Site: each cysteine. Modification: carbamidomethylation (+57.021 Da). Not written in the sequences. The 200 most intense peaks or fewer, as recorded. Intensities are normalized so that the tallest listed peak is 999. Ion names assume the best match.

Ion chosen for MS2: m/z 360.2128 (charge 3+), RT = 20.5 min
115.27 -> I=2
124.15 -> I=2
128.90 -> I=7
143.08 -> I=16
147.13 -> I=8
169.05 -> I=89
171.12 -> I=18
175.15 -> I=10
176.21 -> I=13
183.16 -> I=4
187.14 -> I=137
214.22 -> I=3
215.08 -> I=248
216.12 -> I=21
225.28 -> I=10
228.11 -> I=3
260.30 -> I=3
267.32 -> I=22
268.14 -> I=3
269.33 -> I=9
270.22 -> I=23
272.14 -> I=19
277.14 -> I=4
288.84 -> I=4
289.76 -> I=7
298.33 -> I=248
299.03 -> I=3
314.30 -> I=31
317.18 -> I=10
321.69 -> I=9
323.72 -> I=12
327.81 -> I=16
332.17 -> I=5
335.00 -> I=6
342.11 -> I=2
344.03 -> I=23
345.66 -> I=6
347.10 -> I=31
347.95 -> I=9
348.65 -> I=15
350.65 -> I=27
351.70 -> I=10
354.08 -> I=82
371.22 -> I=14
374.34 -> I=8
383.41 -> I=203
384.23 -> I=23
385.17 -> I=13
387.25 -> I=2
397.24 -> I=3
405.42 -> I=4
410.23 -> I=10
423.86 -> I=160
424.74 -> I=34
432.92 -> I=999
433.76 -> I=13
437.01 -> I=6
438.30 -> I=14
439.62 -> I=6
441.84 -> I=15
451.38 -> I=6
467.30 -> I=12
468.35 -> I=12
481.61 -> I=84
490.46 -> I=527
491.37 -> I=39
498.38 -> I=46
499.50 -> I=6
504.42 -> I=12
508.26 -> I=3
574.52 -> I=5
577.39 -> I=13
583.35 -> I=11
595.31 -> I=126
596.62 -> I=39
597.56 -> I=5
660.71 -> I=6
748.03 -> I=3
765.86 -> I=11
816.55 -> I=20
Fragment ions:
y4: 498.38
y5 +P: 595.31
y5^2+: 298.33
y7^2+ +GL: 383.41
y8^2+ +V: 432.92
y9^2+ +D: 490.46
b2 +VD: 215.08
b3 +V: 314.30
y8-18^2+: 423.86
a2: 187.14
y9-18^2+ or y9-17^2+: 481.61
y4 isotope: 499.50
What it could be:
* VDVGLPTHIK | high, 99%
Elemental formula: C49H83N13O14
Theoretical neutral mass: 1077.6182 Da
Error: -1.5 ppm
Bonds covered: 5 of 9
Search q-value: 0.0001
Protein: Small ribosomal subunit protein uS5 C-terminal domain-containing protein (Tb10.70.0530, Q38AX6)
Residues: 420-429
Taxon: Trypanosoma brucei
Precursor neutral mass: 1077.617 Da
Residues the ladder does not order: G4-L5, T7-K10

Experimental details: Species of origin: Trypanosoma brucei brucei TREU927. Experimental condition: strain: TREU927; material: affinity-purified mitoribosomal small subunit assembly intermediate. The digestion used trypsin. Acquisition was done on LTQ Orbitrap Elite. Low-resolution MS/MS; allow 0.5 m/z on fragment masses.